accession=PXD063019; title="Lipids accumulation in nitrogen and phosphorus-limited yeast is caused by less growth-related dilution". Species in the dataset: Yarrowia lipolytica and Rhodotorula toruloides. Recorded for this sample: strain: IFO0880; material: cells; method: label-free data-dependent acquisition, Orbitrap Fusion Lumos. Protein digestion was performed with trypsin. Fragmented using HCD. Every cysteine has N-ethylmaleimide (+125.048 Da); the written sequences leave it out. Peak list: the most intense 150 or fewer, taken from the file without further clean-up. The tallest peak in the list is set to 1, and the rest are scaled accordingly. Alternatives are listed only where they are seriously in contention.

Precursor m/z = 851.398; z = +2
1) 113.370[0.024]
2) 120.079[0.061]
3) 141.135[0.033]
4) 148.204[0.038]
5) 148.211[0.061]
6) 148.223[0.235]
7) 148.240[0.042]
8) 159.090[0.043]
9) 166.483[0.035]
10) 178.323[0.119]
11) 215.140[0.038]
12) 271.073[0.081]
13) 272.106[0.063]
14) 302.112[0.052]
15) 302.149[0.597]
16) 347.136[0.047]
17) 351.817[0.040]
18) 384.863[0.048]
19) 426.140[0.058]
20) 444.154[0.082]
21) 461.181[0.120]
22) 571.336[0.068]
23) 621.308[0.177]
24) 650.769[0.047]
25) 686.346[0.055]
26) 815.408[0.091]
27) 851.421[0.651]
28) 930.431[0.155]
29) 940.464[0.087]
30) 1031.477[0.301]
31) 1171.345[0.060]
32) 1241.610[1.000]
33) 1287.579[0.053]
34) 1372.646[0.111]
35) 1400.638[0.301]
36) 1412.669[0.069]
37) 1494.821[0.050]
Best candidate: MSAGNPLTDEDRIPW - 0.99
Formula: C73H112N20O25S | Bonds covered: 9 of 14 | Specificity: one end was not made by the enzyme | Order not fixed by the main ion series: M1-A3, P6-L7, E10-D11, P14-W15
What each peak is: [(159.09, "imm(W)"), (215.14, "int(LT)"), (272.11, "b3-H2O"), (302.15, "y2"), (347.14, "b4"), (444.15, "b5-NH3"), (461.18, "b5"), (571.34, "y4"), (621.31, "y10 2+"), (815.41, "y6"), (930.43, "y7"), (1031.48, "y8"), (1241.61, "y10"), (1287.58, "b12"), (1372.65, "a13"), (1400.64, "b13"), (1412.67, "y12")]